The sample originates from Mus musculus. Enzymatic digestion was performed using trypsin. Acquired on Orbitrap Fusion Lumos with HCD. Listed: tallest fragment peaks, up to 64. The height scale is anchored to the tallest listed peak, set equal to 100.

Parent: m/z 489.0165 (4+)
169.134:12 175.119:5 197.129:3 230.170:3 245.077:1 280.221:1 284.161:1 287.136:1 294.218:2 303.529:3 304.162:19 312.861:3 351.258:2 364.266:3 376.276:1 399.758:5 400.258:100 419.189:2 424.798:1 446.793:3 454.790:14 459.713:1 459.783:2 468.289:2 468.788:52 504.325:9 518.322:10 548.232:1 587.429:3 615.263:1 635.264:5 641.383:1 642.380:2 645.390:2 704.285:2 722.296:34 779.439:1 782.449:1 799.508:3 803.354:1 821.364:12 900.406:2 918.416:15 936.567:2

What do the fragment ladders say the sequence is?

Since the precursor at m/z 489.0165 has charge 4+, its neutral mass is 1952.037 Da.

y fragments, read from the C-terminus, starting with one water and one proton (19.018):
y1 175.119: +156.101 = R
y2 304.162: +129.043 = E
y3 419.189: +115.027 = D
y4 548.232: +129.043 = E
y5 635.264: +87.032 = S
y6 722.296: +87.032 = S
y7 821.364: +99.068 = V
y8 918.416: +97.052 = P
From the last y ion to the intact peptide (MH+): 1034.63 = an unassigned stretch

Series: b; read from: N-terminus; start: a proton (1.007):
b1 587.429: +586.422 = K(+229.16) with the terminal +229.16
b3 799.508: +212.079 = a mass that would fit D + P
b4 936.567: +137.059 = H

From b 936.567, y 918.416 and the neutral mass: 99.07 = V

What the steps support is (tmt)-K(tmt)(212.079 Da)HVPVSSEDER; they leave the rest open.

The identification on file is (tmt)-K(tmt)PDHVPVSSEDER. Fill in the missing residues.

The gap of 212.079 is PD, calculated 212.080.
Whole peptide: calculated 1952.037 Da, measured 1952.037.

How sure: high, 99%
Peak identities: 400.258 -> b3^2+ | 468.788 -> b4^2+ | 722.296 -> y6 | 304.162 -> y2 | 918.416 -> y8 | 821.364 -> y7 | 169.134 -> int VP-CO | 518.322 -> b5^2+ | 635.264 -> y5 | 175.119 -> y1 | 799.508 -> b3 | 587.429 -> b1 | 312.861 -> b4^3+ | 197.129 -> int VP | 230.170 -> tag ion | 294.218 -> b1^2+ | 419.189 -> y3 | 704.285 -> y6-H2O | 936.567 -> b4 | 900.406 -> y8-H2O | 459.783 -> b4-H2O^2+ | 459.713 -> y8^2+ | 284.161 -> int PVS | 548.232 -> y4 | 287.136 -> y2-NH3 | 803.354 -> y7-H2O | 615.263 -> int PVSSED | 245.077 -> int ED